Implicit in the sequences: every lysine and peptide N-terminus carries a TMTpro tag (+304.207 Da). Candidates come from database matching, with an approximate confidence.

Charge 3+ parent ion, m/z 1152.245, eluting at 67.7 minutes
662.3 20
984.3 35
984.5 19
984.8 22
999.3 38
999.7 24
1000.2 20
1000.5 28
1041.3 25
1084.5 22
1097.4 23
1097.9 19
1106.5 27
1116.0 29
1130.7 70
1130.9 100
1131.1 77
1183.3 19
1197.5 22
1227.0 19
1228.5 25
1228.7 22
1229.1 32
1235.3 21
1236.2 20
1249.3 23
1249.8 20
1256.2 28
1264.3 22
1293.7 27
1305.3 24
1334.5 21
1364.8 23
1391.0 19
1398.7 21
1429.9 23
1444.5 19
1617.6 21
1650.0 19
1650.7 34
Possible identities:
1. FN[Deamidated]KDQQSAFYEILNM[Oxidation]PNLNEEQR via the M+1 peak, unlikely
2. FNKDQ[Deamidated]QSAFYEILNM[Oxidation]PNLNEEQR via the M+1 peak, unlikely
Measured neutral mass: 3453.713 Da (M+1 peak)
Marked peaks (first sequence): {"y18²⁺": 1106.5, "y21²⁺ +KDQ": 1444.5, "b11²⁺": 984.3, "b12²⁺ +I": 1041.3, "y8 or y16²⁺": 999.3, "y20²⁺ or b15²⁺": 1228.5}

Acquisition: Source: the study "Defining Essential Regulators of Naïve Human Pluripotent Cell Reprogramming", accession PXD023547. The sample was sourced from Homo sapiens. Sample conditions: material: pluripotent stem cell chromatin; extract: anti-PCGF3+5 chromatin immunoprecipitation (RIME). Digested with trypsin. Mass spectrometer Orbitrap Fusion Lumos, fragmentation CID. Fragment m/z values are accurate only to about 0.5.